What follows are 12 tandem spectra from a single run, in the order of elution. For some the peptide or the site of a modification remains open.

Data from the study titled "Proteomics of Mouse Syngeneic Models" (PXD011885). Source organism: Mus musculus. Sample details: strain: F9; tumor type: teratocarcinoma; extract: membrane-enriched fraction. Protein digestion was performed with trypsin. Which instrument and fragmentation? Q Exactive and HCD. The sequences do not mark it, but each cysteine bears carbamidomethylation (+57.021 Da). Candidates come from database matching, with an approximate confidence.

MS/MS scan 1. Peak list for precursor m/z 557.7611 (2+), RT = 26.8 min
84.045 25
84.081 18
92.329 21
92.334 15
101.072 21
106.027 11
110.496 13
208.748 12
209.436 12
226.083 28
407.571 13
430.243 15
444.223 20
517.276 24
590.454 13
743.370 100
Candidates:
1. ENQPESPSAR (90%)
Modifications: none
Explained intensity: 59%
Protein match: Ribosomal biogenesis protein LAS1L (Las1l, A2BE28)
Species: Mus musculus
Fragment annotation:
- y4, 430.243
- y5, 517.276
- y7, 743.370
- b2-H2O, 226.083
- immonium E-H2O, 84.045
- immonium Q, 101.072

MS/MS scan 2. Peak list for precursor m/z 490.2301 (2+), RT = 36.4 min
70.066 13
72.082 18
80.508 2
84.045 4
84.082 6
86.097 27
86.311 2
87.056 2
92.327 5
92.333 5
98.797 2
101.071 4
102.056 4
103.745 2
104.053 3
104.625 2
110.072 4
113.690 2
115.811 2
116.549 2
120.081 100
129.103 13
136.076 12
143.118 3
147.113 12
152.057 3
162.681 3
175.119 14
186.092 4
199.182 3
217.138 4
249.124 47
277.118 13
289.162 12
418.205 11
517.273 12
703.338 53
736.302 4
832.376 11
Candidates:
1. FEGEVENR (99%)
Modifications: none
Explained intensity: 67%
Protein match: A-kinase anchoring protein 17A (Akap17a, A0AAA9WW07)
Species: Mus musculus
Fragment annotation:
- y1, 175.119
- y2, 289.162
- y3, 418.205
- y4, 517.273
- y6, 703.338
- y7, 832.376
- b2, 277.118
- a2, 249.124
- immonium V, 72.082
- immonium E-H2O, 84.045
- immonium N, 87.056
- immonium E, 102.056
- immonium F, 120.081

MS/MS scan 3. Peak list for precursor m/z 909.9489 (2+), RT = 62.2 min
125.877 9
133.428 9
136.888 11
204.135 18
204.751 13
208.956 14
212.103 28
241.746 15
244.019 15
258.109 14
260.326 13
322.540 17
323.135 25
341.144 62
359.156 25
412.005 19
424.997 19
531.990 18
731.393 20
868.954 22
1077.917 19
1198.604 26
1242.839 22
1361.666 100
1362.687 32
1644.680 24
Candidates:
1. EGATVYATGTHALVEDGK (90%)
Modifications: none
Explained intensity: 43%
Protein match: Pyrroline-5-carboxylate reductase 2 (Pycr2, Q922Q4)
Species: Mus musculus
Fragment annotation:
- y2, 204.135
- y7, 731.393
- y12, 1198.604
- y13, 1361.666
- b3, 258.109
- b4, 359.156
- b4-H2O, 341.144

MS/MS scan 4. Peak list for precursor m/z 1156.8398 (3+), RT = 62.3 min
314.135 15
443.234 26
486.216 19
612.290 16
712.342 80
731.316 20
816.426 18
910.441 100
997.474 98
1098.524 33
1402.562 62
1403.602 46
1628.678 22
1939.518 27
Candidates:
1. ADGAGDEAAERTEEPESPESVDQTSPTPGDGNPR (60%)
Fragment annotation:
- y4, 443.234
- y7, 712.342
- y9, 910.441
- y10, 997.474
- y11, 1098.524
- b14, 1402.562
- b16, 1628.678
- int PES, 314.135

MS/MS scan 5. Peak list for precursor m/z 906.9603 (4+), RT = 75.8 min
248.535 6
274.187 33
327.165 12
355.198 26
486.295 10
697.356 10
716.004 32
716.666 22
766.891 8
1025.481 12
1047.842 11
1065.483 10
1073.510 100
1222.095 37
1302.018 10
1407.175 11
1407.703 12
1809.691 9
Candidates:
1. TLSALPQTPTTAPTVPGEGSADTEDRKPTASGTDVR (60%)
Fragment annotation:
- y2, 274.187
- y14²⁺, 766.891
- y21²⁺, 1073.510
- y21³⁺, 716.004
- y24²⁺, 1222.095
- b5, 486.295
- b4-H2O, 355.198
- int PQT, 327.165

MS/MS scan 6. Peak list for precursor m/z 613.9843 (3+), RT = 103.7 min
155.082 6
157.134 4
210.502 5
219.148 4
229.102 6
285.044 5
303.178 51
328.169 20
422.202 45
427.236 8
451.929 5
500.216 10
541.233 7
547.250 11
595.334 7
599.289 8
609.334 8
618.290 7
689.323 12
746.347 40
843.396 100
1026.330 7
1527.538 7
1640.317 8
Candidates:
1. GDPMVVLSVVPGAAEDQR (90%)
Modifications: none
Explained intensity: 83%
Protein match: Thioredoxin domain-containing protein 15 (Txndc15, Q6P6J9)
Species: Mus musculus
Fragment annotation:
- y2, 303.178
- y4, 547.250
- y5, 618.290
- y6, 689.323
- y7, 746.347
- y8, 843.396
- y8²⁺, 422.202
- b5, 500.216
- b6, 599.289
- int PG, 155.082
- int PM, 229.102
- int PMV, 328.169
- int PMVV, 427.236

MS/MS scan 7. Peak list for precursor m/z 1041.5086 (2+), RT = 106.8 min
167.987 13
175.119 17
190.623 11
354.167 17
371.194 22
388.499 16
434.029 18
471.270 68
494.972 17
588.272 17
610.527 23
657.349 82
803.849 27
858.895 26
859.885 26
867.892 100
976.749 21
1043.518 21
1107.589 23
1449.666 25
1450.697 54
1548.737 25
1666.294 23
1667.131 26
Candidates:
1. QELYVQDYASIDWPAQR (90%)
Modifications: none
Explained intensity: 39%
Protein match: Lanosterol synthase (Lss, Q8BLN5)
Species: Mus musculus
Fragment annotation:
- y1, 175.119
- y4, 471.270
- y5, 657.349
- y9, 1043.518
- y12, 1449.666
- y13, 1548.737
- b3, 371.194
- b3-NH3, 354.167

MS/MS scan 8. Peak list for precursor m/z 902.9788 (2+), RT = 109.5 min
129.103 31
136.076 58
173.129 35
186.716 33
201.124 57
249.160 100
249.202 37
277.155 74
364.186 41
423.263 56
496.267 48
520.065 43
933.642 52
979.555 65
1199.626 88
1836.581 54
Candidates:
1. LYSLEGYGTDAVIYIK (90%)
Modifications: none
Explained intensity: 69%
Protein match: [Pyruvate dehydrogenase (acetyl-transferring)] kinase isozyme 1, mitochondrial (Pdk1, Q8BFP9)
Species: Mus musculus
Fragment annotation:
- y3, 423.263
- y9, 979.555
- y11, 1199.626
- b2, 277.155
- b3, 364.186
- y1-H2O, 129.103
- a2, 249.160
- int SL-CO, 173.129
- int SL, 201.124
- immonium Y, 136.076

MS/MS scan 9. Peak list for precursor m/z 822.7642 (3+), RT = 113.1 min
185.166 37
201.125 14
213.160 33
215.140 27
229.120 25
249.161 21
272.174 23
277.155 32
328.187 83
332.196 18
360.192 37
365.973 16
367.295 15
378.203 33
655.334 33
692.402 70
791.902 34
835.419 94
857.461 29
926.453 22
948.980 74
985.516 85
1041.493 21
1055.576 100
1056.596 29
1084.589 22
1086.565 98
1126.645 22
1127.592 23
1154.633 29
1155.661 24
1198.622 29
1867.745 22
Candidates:
1. LVDLEAGVSPWNVSHSILETSGR (90%)
Modifications: none
Explained intensity: 28%
Protein match: Rab11 family-interacting protein 1 (Rab11fip1, E9Q8L9)
Species: Mus musculus
Fragment annotation:
- y14²⁺, 791.902
- y15²⁺, 835.419
- y18²⁺, 948.980
- b2, 213.160
- b3, 328.187
- a2, 185.166

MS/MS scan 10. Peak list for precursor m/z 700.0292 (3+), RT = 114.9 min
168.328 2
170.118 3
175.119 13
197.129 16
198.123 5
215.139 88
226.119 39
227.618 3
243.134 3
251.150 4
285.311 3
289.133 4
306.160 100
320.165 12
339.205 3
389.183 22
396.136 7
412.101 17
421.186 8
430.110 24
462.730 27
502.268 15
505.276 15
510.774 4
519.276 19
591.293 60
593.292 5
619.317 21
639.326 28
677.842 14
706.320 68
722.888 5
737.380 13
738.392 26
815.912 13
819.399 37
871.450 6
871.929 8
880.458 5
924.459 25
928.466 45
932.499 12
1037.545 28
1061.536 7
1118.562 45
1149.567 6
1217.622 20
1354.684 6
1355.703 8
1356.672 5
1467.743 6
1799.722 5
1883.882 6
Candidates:
1. EIPQYLHVGEIIDGIDMR (99%)
Modifications: none
Explained intensity: 78%
Protein match: Cell surface hyaluronidase (Cemip2, Q5FWI3)
Species: Mus musculus
Fragment annotation:
- y1, 175.119
- y2, 306.160
- y3, 421.186
- y5, 591.293
- y6, 706.320
- y7, 819.399
- y8, 932.499
- y9, 1061.536
- y10, 1118.562
- y11, 1217.622
- y12, 1354.684
- y12²⁺, 677.842
- y13, 1467.743
- y14²⁺, 815.912
- y16²⁺, 928.466
- y16³⁺, 619.317
- b2, 243.134
- b9, 1037.545
- b9²⁺, 519.276
- y2-NH3, 289.133
- y15-NH3²⁺, 871.450
- b10-NH3, 1149.567
- a2, 215.139
- int PQ-CO, 198.123
- int PQ, 226.119
- int LH, 251.150
- int IPQ, 339.205
- int PQY, 389.183
- int IPQY, 502.268
- int PQYLH, 639.326
- int PQYLHV, 738.392

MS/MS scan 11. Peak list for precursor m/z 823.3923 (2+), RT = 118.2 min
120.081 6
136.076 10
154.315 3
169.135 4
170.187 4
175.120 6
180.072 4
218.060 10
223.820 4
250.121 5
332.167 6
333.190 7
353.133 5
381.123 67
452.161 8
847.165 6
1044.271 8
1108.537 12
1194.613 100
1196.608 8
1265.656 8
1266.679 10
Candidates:
1. CGYAPVEFFLEGTR (90%)
Modifications: only the fixed ones
Explained intensity: 75%
Protein match: Dihydroxyacetone phosphate acyltransferase (Gnpat, P98192)
Species: Mus musculus
Fragment annotation:
- y1, 175.120
- y3, 333.190
- y10, 1194.613
- y11, 1265.656
- b2, 218.060
- b3, 381.123
- b4, 452.161
- a3, 353.133
- immonium F, 120.081
- immonium Y, 136.076

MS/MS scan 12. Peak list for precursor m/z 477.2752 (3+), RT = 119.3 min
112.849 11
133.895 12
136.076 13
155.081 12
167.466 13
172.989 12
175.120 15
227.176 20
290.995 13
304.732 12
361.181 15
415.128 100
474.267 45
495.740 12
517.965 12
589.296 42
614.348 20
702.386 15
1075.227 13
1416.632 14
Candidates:
1. LGPVVYVLDLADR (90%)
Modifications: none
Explained intensity: 34%
Protein match: E3 ubiquitin-protein ligase MARCHF5 (Marchf5, Q3KNM2)
Species: Mus musculus
Fragment annotation:
- y1, 175.120
- y3, 361.181
- y4, 474.267
- y5, 589.296
- y6, 702.386
- immonium Y, 136.076